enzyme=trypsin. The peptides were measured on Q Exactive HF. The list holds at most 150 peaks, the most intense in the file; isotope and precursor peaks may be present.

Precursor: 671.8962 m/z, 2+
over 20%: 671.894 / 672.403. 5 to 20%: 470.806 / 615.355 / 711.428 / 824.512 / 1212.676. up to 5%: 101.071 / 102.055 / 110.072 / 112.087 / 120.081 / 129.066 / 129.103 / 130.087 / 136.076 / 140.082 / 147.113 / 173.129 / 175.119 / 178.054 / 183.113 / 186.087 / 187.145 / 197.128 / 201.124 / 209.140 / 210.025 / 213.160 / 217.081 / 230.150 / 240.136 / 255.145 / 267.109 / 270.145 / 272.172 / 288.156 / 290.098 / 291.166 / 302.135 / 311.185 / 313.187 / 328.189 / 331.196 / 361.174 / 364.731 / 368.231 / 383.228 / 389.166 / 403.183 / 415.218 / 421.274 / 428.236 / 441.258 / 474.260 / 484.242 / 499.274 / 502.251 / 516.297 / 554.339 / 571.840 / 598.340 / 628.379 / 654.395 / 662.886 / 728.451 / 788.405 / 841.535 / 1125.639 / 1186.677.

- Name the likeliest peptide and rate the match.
  ISSDVIIVANRR
Assignment confidence: 99%

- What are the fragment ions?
  y1 175.119
y4 516.297
y6 728.451
y6²⁺ 364.731
y7 841.535
y7²⁺ 421.274
y8²⁺ 470.806
y10²⁺ 571.840
y11²⁺ 615.355
b2 201.124
b3 288.156
b4 403.183
b5 502.251
y3-NH3 428.236
y4-NH3 499.274
y5-NH3 598.340
y6-NH3 711.428
y7-NH3 824.512
y10-NH3 1125.639
y11-NH3 1212.676
b2-H2O 183.113
b3-H2O 270.145
b5-H2O 484.242
a2 173.129
a5 474.260
parent-H2O²⁺ 662.886
parent²⁺ 671.894
int AN 186.087
int VI 213.160
int SSD 290.098
int SDV 302.135
int DVI 328.189
int SSDV 389.166
int SDVI 415.218
int VANR 441.258
imm(R-NH3) 112.087

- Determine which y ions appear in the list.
  y1, y4, y6, y7, y8, y10 and y11.

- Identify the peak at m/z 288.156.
  m/z 288.156 is identified as b3, representing the first 3 residues (ISS), charge 1+.

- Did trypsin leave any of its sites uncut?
  The count is 1, after R11.

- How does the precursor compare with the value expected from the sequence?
  The theoretical m/z is 671.8937, which gives an error of +3.7 ppm.